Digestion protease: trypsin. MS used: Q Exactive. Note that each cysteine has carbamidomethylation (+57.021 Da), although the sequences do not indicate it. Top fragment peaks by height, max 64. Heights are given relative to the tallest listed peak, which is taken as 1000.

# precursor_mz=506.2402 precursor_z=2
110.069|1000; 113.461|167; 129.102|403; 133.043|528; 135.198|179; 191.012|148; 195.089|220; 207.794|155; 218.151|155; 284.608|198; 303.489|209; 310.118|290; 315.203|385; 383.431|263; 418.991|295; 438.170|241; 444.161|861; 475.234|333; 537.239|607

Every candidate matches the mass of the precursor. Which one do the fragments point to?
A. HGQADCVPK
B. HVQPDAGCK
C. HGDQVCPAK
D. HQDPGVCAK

Option: C; peptide: HGDQVCPAK.

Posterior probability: 99%
Interpreted peaks: imm H (110.07), b5 (537.24), imm C(cam) (133.04), y1-H2O (129.10), y3 (315.20), y4 (475.23), b3 (310.12), b4 (438.17), b2 (195.09), y2 (218.15)